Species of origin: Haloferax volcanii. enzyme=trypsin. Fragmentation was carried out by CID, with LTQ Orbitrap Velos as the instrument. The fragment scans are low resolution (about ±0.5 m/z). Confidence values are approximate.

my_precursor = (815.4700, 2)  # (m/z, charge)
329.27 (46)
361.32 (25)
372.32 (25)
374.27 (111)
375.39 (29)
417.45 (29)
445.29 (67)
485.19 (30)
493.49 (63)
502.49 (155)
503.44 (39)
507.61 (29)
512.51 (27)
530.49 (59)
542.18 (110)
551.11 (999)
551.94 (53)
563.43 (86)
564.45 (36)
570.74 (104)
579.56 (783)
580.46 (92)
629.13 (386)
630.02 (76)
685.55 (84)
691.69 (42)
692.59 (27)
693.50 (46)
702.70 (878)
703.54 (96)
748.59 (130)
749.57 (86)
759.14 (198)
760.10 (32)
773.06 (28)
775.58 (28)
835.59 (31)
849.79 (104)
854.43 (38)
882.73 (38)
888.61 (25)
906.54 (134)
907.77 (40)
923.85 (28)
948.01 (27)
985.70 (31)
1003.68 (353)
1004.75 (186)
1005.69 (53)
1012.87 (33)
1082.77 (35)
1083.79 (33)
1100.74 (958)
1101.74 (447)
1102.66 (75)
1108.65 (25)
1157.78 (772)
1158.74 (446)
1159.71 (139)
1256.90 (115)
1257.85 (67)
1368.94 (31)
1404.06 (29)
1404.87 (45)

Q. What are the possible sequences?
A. ILFVGPPGTGKTTVSR
Estimated probability: 99%

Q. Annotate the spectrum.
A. 361.32 -> y3+ | 374.27 -> b3+ | 375.39 -> b3+ iso1 | 502.49 -> a5+ or y10++ | 512.51 -> b5-H2O+ | 530.49 -> b5+ | 542.18 -> y11-H2O++ | 551.11 -> y11++ | 563.43 -> y5+ | 564.45 -> y5+ iso1 | 570.74 -> y12-H2O++ | 579.56 -> y12++ | 629.13 -> y13++ | 702.70 -> y14++ | 748.59 -> y7+ | 759.14 -> y15++ | 849.79 -> y8+ | 882.73 -> b9+ | 888.61 -> y9-H2O+ | 906.54 -> y9+ | 985.70 -> y10-H2O+ | 1003.68 -> y10+ | 1004.75 -> y10+ iso1 | 1082.77 -> y11-H2O+ | 1100.74 -> y11+ | 1101.74 -> y11+ iso1 | 1157.78 -> y12+ | 1158.74 -> y12+ iso1 | 1256.90 -> y13+ | 1257.85 -> y13+ iso1 | 1368.94 -> b14+

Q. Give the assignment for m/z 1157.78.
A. m/z 1157.78 is assigned as y12+, that is, the last 12 residues (GPPGTGKTTVSR), charge 1+.

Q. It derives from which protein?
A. ATP-binding protein (JK351_12610, A0A8T5CEP5), residues 221 to 236; the same sequence is also encoded elsewhere (other genes: 1).

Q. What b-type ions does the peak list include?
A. b3, b5, b9 and b14.

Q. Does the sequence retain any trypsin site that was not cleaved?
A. 1 left uncut: after K11.